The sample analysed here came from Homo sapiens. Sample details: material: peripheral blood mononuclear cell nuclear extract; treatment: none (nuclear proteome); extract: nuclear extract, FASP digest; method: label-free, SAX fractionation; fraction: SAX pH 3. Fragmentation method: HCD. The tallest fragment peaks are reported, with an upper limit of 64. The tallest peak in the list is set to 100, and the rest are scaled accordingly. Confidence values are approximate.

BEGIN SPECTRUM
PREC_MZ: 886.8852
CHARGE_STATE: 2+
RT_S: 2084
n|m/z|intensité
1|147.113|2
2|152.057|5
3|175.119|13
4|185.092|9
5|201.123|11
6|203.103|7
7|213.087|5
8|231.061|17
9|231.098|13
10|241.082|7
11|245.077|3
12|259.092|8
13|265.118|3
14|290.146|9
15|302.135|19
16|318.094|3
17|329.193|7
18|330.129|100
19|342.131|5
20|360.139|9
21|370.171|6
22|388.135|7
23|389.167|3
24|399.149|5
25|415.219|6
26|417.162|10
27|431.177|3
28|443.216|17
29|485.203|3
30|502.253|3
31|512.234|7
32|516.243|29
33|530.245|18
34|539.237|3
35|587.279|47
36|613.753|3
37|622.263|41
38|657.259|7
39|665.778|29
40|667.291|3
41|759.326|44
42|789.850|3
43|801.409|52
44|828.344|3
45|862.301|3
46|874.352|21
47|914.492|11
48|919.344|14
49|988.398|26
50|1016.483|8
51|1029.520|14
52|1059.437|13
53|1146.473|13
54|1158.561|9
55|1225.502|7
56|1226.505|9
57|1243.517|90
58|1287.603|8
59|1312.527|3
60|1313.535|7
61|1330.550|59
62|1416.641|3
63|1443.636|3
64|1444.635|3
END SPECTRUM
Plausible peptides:
1. DDVISPSANN[Deamidated]GDAPEDR - very high
PTMs: deamidation on N10
Theoretical neutral mass: 1771.7497 Da
Intensity explained: 74%
Cleavages seen: 13 of 16
Protein: Cleavage and polyadenylation specificity factor subunit 6 (CPSF6, Q16630)
Measured neutral mass: 1771.756 Da
Residues the ladder does not order: G11-D12, P14-E15
What each peak is:
| m/z | ion |
|---|---|
| 175.119 | y1 |
| 185.092 | int SP |
| 201.123 | int IS |
| 231.061 | b2 |
| 245.077 | int ED |
| 290.146 | y2 |
| 302.135 | a3 |
| 330.129 | b3 |
| 342.131 | int PED |
| 370.171 | int PSAN |
| 415.219 | a4 |
| 443.216 | b4 |
| 502.253 | a5 |
| 512.234 | b5-H2O |
| 516.243 | y4 |
| 530.245 | b5 |
| 587.279 | y5 |
| 613.753 | y12-NH3(2+) |
| 622.263 | y12(2+) |
| 665.778 | y13(2+) |
| 759.326 | y7 |
| 874.352 | y8 |
| 988.398 | y9 |
| 1059.437 | y10 |
| 1146.473 | y11 |
| 1225.502 | y12-H2O |
| 1226.505 | y12-H2O 13C |
| 1243.517 | y12 |
| 1313.535 | y13-NH3 |
| 1330.550 | y13 |
| 1443.636 | y14 |
| 1444.635 | y14 13C |